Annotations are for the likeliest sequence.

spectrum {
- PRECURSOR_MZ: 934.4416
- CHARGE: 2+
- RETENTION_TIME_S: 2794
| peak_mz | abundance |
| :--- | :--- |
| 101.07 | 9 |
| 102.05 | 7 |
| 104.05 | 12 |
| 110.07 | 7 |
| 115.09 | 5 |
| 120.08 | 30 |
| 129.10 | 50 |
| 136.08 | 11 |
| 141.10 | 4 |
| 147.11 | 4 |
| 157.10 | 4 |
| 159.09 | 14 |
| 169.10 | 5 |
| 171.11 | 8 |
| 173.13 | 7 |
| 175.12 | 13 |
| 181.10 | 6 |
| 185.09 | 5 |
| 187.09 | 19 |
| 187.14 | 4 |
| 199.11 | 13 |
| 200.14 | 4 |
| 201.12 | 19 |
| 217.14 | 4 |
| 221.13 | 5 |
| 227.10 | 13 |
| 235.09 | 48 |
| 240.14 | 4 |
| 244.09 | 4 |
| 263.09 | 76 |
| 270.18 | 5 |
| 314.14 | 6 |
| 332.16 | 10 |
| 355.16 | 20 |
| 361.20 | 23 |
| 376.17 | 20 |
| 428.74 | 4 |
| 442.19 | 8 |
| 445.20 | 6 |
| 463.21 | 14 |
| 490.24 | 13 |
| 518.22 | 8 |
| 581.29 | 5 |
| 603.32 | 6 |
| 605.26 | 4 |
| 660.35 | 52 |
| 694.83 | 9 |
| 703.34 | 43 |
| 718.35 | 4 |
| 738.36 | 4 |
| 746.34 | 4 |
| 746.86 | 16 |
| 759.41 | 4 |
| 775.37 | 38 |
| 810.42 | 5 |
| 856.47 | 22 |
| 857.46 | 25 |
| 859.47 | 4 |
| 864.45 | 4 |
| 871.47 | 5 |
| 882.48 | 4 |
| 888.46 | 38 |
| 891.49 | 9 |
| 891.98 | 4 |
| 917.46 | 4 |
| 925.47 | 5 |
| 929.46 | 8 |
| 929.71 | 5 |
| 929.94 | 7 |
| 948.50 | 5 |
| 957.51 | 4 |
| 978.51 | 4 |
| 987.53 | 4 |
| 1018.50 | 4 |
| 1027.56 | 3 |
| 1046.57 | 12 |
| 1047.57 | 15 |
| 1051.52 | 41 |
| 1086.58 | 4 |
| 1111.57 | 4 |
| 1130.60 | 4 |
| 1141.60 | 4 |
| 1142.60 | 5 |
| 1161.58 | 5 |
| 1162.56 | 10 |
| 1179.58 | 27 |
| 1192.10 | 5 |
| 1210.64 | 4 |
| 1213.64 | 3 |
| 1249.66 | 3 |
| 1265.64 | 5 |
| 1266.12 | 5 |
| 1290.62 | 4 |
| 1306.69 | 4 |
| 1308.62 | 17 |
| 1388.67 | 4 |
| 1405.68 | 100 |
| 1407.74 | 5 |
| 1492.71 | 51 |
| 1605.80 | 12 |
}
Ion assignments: 101.07 immonium Q, 102.05 immonium E, 104.05 immonium M, 136.08 immonium Y, 157.10 internal-SP-CO, 159.09 immonium W, 171.11 internal-GL, 173.13 internal-IS-CO, 175.12 y1, 185.09 internal-SP, 199.11 internal-PE-CO, 201.12 internal-IS, 227.10 internal-PE, 235.09 a2, 263.09 b2, 332.16 internal-MIS, 355.16 internal-PEQ, 361.20 y2, 376.17 b3, 442.19 internal-SPEQ, 445.20 b4-H2O, 463.21 b4, 490.24 y3, 518.22 internal-PEQY, 581.29 y9-H2O^2, 603.32 y4, 660.35 y5, 694.83 y11-NH3^2, 703.34 y11^2, 746.34 internal-PEQYID, 746.86 y12^2, 775.37 y6, 888.46 y7, 1051.52 y8, 1161.58 y9-H2O, 1162.56 y9-NH3, 1179.58 y9, 1290.62 y10-H2O, 1308.62 y10, 1405.68 y11, 1492.71 y12, 1605.80 y13
ID: MMISPEQYIDGLEWR
Estimated confidence: confident
Not ruled out: nothing close
Mods: none
Chemical formula: C83H126N20O25S2
Monoisotopic mass: 1866.8644 Da
Precursor error: +2.3 ppm
Matched intensity: 68%
Source protein: Nitroreductase (Amuc_2137, B2UPR8)
Location: 1-15
Protein's organism: Akkermansia muciniphila
Measured neutral mass: 1866.869 Da

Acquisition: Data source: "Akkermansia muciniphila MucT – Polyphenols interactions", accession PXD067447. The sample was prepared from Akkermansia muciniphila ATCC BAA-835. The sample: strain: MucT (ATCC BAA-835); material: cells; medium: basal medium; treatment: vehicle control; time: 21 h. The proteins were cleaved with trypsin. MS2 spectra: HCD, acquired on Orbitrap Exploris 480.